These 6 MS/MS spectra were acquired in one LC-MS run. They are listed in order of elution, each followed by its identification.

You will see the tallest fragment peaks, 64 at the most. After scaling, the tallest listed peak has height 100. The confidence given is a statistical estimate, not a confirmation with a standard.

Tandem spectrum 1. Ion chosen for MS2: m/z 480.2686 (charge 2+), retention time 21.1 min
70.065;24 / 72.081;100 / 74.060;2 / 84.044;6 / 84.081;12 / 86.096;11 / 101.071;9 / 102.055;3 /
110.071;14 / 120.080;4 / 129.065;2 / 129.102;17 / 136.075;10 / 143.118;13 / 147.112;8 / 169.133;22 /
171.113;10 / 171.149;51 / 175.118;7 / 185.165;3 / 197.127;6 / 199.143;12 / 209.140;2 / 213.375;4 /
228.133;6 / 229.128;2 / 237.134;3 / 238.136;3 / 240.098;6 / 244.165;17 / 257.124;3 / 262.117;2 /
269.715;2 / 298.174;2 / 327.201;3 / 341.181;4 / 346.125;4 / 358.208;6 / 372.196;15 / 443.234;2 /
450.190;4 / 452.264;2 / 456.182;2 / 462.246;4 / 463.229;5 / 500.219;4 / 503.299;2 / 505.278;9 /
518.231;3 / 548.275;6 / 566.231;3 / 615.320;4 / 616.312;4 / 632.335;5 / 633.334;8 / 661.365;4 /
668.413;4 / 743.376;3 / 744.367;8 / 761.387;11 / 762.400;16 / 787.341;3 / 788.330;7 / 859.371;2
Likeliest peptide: VVQQFNPK
Confidence: confident
Next best: nothing close
Modifications: none; Calculated monoisotopic mass: 958.5236 Da; Error: -1.0 ppm; Measured neutral mass: 958.523 Da; Residues whose order the peaks leave open: none
Peak labels:
147.112: y1
244.165: y2
358.208: y3
505.278: y4
633.334: y5
761.387: y6
199.143: b2
327.201: b3
129.102: y1-H2O
341.181: y3-NH3
616.312: y5-NH3
744.367: y6-NH3
171.149: a2
228.133: int. VQ
229.128: int. QQ-CO
257.124: int. QQ
262.117: int. FN
518.231: int. QQFN
70.065: immonium P
72.081: immonium V
84.044: immonium Q-NH3
84.081: immonium K-NH3
101.071: immonium Q
120.080: immonium F

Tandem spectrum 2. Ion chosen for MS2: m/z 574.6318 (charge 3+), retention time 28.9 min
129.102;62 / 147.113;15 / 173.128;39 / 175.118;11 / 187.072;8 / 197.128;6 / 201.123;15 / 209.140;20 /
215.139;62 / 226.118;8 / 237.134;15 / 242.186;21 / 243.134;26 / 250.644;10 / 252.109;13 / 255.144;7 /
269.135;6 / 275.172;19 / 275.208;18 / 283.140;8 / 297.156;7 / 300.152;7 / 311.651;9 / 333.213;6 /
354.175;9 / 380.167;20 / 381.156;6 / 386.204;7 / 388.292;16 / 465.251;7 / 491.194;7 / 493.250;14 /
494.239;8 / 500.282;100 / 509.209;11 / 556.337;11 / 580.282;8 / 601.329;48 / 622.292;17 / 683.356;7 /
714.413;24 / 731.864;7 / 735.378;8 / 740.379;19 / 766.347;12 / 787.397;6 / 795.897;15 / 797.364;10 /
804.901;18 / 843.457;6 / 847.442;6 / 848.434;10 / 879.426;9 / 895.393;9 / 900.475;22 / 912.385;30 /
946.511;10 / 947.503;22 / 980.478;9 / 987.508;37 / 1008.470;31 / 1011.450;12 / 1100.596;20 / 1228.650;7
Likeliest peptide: IEGGHQLSGEITPQGAK
Confidence: confident
Next best: nothing close
Modifications: none; Calculated monoisotopic mass: 1720.8744 Da; Error: -0.5 ppm; Measured neutral mass: 1720.874 Da; Residues whose order the peaks leave open: P13-Q14, G15-A16
Peak labels:
147.113: y1
275.172: y3
500.282: y5
250.644: y5²⁺
601.329: y6
714.413: y7
843.457: y8
900.475: y9
987.508: y10
1100.596: y11
1228.650: y12
683.356: y13²⁺
740.379: y15²⁺
804.901: y16²⁺
243.134: b2
300.152: b3
494.239: b5
622.292: b6
311.651: b6²⁺
735.378: b7
879.426: b9
1008.470: b10
129.102: y1-H2O
201.123: y2-NH3
386.204: y4-NH3
731.864: y15-NH3²⁺
795.897: y16-H2O²⁺
215.139: a2
980.478: a10
187.072: int. EG
226.118: int. PQ
252.109: int. GGH
283.140: int. PQG
354.175: int. PQGA
380.167: int. GGHQ

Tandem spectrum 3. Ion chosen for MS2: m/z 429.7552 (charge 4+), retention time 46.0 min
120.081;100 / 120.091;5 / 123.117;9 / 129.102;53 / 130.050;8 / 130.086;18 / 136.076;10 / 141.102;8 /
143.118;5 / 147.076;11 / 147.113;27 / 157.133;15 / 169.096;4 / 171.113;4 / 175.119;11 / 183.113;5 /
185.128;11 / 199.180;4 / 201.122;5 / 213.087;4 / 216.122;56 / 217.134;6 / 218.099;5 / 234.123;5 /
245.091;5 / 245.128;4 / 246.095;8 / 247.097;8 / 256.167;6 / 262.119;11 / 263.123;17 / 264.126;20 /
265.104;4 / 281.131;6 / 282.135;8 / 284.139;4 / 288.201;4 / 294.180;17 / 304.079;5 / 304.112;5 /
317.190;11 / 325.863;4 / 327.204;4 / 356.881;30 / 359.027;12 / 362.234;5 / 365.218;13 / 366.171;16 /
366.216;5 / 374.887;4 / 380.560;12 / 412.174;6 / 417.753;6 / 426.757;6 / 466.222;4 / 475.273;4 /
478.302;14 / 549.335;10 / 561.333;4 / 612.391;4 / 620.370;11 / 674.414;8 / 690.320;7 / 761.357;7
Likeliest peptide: RKPNVKEPFAALAFK
Confidence: confident
Next best: nothing close
Modifications: none; Calculated monoisotopic mass: 1714.9883 Da; Error: +2.0 ppm; Measured neutral mass: 1714.992 Da; Residues whose order the peaks leave open: R1-K6
Peak labels:
147.113: y1
294.180: y2
365.218: y3
183.113: y3²⁺
478.302: y4
549.335: y5
620.370: y6
362.234: b6²⁺
426.757: b7²⁺
317.190: b8³⁺
366.216: b9³⁺
129.102: y1-H2O
130.086: y1-NH3
417.753: b7-H2O²⁺
256.167: int. AAL
327.204: int. AALA
120.081: immonium F

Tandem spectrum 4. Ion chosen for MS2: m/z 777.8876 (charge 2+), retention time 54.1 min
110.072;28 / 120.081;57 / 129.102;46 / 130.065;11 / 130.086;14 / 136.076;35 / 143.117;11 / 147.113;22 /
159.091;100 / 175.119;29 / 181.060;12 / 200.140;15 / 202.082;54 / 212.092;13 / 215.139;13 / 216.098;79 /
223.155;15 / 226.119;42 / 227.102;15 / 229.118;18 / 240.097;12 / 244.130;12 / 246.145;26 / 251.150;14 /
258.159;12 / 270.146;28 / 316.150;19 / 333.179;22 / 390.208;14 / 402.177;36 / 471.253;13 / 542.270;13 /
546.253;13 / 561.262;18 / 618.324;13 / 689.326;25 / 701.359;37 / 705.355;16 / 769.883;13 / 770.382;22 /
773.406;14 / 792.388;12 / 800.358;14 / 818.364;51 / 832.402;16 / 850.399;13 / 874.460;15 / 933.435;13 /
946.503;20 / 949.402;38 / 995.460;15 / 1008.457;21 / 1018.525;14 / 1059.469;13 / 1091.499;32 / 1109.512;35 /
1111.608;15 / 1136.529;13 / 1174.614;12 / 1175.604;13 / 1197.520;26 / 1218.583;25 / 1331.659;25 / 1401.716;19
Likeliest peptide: DKVQSFSSETISNL
Confidence: confident
Next best: nothing close
Modifications: none; Calculated monoisotopic mass: 1553.7573 Da; Error: +2.1 ppm; Measured neutral mass: 1553.761 Da; Residues whose order the peaks leave open: D1-K2, V3-Q4, S5-F6, S8-E9, N13-L14
Peak labels:
246.145: y2
333.179: y3
850.399: y8
244.130: b2
471.253: b4
705.355: b6
792.388: b7
1008.457: b9
1109.512: b10
229.118: y2-NH3
316.150: y3-NH3
832.402: y8-H2O
226.119: b2-H2O
227.102: b2-NH3
1091.499: b10-H2O
546.253: b10-H2O²⁺
120.081: immonium F

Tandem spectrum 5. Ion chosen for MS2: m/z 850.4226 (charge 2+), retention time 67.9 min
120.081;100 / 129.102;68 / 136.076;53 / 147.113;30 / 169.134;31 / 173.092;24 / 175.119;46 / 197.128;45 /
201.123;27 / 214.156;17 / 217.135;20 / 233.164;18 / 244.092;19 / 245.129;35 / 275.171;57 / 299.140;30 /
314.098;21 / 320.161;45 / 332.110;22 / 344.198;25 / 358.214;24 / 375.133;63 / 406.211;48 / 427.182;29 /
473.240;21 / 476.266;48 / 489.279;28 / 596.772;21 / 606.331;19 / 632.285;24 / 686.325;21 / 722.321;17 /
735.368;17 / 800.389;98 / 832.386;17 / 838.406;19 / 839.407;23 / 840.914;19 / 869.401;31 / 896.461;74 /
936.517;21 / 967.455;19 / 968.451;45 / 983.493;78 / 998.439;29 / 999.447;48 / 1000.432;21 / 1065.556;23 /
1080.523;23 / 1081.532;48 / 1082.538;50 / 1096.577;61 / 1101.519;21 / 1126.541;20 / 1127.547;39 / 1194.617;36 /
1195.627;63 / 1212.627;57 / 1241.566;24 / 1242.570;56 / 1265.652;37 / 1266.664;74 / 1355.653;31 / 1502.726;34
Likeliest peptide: MDQIFENTATAFALK
Confidence: probable
Next best: nothing close
Modifications: none; Calculated monoisotopic mass: 1698.8287 Da; Error: +1.1 ppm; Measured neutral mass: 1698.831 Da; Residues whose order the peaks leave open: M1-Q3, N7-L14
Peak labels:
147.113: y1
936.517: y9
1065.556: y10
1212.627: y11
375.133: b3
129.102: y1-H2O
1194.617: y11-H2O
120.081: immonium F

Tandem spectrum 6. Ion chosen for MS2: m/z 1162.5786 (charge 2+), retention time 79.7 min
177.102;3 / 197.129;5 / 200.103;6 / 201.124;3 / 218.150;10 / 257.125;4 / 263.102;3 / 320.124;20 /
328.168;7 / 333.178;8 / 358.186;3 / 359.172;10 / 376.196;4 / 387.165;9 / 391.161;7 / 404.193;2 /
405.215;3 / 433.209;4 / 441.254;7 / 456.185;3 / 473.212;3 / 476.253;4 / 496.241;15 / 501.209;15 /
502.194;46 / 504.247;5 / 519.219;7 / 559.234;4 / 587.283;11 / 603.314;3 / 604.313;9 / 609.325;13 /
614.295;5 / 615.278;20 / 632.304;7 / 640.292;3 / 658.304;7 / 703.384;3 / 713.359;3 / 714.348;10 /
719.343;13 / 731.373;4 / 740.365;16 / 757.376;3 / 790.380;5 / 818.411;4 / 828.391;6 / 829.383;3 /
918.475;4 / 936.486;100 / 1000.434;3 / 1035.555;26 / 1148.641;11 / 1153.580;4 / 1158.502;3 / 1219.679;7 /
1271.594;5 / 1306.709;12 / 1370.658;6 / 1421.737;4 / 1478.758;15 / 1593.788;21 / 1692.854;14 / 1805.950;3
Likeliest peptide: QAGFDIVDGDSAIVPVMLYDAK
Confidence: confident
Next best: nothing close
Modifications: none; Calculated monoisotopic mass: 2323.1406 Da; Error: +0.9 ppm; Measured neutral mass: 2323.143 Da; Residues whose order the peaks leave open: Q1-A2, P15-V16, A21-K22
Peak labels:
218.150: y2
333.178: y3
496.241: y4
609.325: y5
740.365: y6
936.486: y8
1035.555: y9
1148.641: y10
1219.679: y11
1306.709: y12
1421.737: y13
1478.758: y14
1593.788: y15
1692.854: y16
1805.950: y17
200.103: b2
257.125: b3
404.193: b4
519.219: b5
632.304: b6
731.373: b7
201.124: y2-NH3
918.475: y8-H2O
387.165: b4-NH3
501.209: b5-H2O
502.194: b5-NH3
614.295: b6-H2O
615.278: b6-NH3
713.359: b7-H2O
714.348: b7-NH3
828.391: b8-H2O
1000.434: b10-H2O
1158.502: b12-H2O
1271.594: b13-H2O
1370.658: b14-H2O
376.196: a4
604.313: a6
1153.580: precursor-H2O²⁺
197.129: int. VP
263.102: int. FD
320.124: int. GFD
328.168: int. PVM
391.161: int. AGFD
433.209: int. GFDI
441.254: int. PVML
719.343: int. PVMLYD

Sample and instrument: The sample material stems from Maribacter sp. MAR_2009_72. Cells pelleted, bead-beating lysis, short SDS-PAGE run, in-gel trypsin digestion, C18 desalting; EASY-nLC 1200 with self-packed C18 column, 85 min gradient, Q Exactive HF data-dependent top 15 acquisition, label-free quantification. Conditions of this sample: strain: MAR_2009_72 (DSM 29384); material: cells; medium: HaHa_100V with 0.3 g/L casamino acids; treatment: galactose; dose: 2 g/L; time: harvest at OD600 0.25. Digestion of the proteins employed trypsin. Tandem mass spectra were obtained on Q Exactive HF by means of HCD fragmentation.